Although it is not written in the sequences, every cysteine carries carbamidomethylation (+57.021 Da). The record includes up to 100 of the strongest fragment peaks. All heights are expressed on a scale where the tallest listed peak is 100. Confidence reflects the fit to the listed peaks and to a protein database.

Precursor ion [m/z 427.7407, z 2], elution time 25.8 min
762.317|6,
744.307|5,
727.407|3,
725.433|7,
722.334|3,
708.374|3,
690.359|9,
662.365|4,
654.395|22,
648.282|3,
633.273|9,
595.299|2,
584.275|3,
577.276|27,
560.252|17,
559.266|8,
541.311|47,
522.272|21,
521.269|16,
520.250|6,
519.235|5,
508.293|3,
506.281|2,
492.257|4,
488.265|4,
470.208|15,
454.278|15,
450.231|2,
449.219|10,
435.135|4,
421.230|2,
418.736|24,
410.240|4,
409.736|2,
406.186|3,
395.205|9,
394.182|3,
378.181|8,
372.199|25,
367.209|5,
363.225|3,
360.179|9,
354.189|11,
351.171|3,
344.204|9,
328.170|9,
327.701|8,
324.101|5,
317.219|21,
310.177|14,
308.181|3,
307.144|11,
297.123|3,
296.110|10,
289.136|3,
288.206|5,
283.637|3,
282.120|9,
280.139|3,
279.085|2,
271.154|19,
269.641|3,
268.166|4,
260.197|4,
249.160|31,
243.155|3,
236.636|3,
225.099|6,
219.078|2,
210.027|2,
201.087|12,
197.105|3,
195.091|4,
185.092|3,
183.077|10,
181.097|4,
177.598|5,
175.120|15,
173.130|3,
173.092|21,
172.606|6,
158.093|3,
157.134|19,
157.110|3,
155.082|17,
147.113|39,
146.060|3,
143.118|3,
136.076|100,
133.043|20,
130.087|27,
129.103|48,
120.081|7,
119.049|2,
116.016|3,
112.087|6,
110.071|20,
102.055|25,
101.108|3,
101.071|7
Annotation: 147.113 (y_1 +K) | 260.197 (y_2 +L) | 317.219 (y_3 +G) | 454.278 (y_4 +H) | 541.311 (y_5 +S) | 654.395 (y_6 +I) | 327.701 (y_6^2) | 725.433 (y_7 +A) | 201.087 (b_2 +EA) | 708.374 (b_7) | 129.103 (y_1-H2O) | 130.087 (y_1-NH3) | 183.077 (b_2-H2O) | 520.250 (b_5-H2O) | 577.276 (b_6-H2O) | 690.359 (b_7-H2O) | 102.055 (a_1) | 173.092 (a_2) | 418.736 (p-H2O^2) | 282.120 (int. SHG) | 395.205 (int. ISHG) | 101.108 (imm K) | 110.071 (imm H)
Proposed sequence: EAISHGLK
Match confidence: near certain, 99%
Chemical formula: C37H63N11O12
Precursor error: +1.3 ppm
Share of listed intensity explained: 40%
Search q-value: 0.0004
Protein match: Aconitate hydratase, mitochondrial (A0A8R1WL36)
Location: 408-415
Another precursor seems to contribute: RNTM[Oxidation]EYCYK/3 at m/z 427.52, with 271.154 (b_2) | 310.177 (y_2) | 372.199 (b_3) | 470.208 (y_3) | 519.235 (b_4) | 633.273 (y_4) | 648.282 (b_5) | 762.317 (y_5)

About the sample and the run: The sample comes from Bombyx mori. Recorded for this sample: material: whole animal; time: pupa, day 3 post-pupation; stage: pupa. Protease for the digest: trypsin. Instrument: Orbitrap Exploris 480, HCD.